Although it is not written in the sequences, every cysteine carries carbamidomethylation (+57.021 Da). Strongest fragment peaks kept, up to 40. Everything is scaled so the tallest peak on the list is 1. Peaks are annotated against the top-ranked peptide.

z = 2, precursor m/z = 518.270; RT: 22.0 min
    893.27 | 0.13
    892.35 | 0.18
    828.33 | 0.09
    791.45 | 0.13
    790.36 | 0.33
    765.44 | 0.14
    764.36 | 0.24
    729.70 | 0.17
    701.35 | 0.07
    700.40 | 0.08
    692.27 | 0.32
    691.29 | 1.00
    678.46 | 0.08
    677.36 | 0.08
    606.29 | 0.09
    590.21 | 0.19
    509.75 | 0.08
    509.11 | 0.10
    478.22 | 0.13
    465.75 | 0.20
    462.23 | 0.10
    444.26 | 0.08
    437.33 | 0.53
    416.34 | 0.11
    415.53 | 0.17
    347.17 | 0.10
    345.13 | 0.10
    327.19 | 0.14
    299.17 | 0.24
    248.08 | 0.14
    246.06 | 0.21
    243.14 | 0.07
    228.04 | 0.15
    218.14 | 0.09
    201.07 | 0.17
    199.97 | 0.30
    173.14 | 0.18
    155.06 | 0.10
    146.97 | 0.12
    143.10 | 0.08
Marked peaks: y_1 at 146.97, y_2 at 248.08, y_3 at 347.17, y_4 at 462.23, y_5 at 590.21, y_6 at 691.29, y_7 at 790.36, b_3 at 246.06, b_4 at 345.13, y_4-H2O at 444.26, y_8-H2O 2+ at 437.33, b_3-H2O at 228.04, b_4-H2O at 327.19, a_3 at 218.14, precursor-H2O 2+ at 509.11, y_6 M+1 at 692.27, y_7 M+1 at 791.45
Peptide: SGTVTQDVTK (prob. 0.99)
Mods: none | Formula: C42H74N12O18 | Calculated mass: 1034.5244 Da | Backbone bonds with an ion: 7 of 9 | Taxon: Filifactor alocis | Neutral mass: 1034.525 Da

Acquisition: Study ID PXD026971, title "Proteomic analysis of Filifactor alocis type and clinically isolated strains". Derived from Filifactor alocis. The study compares the whole proteomes of a Filifactor alocis reference strain and nine clinical oral isolates by label-free quantification, in triplicate cultures per strain. Strains carrying the RTX toxin gene ftxA are compared with strains lacking it. Sample conditions: material: cells; medium: fastidious anaerobe agar; time: 3 days; extract: tryptic digest (PreOmics iST). Digestion was done with trypsin. Acquired on Orbitrap Fusion with HCD. Fragment tolerance: 0.5 m/z.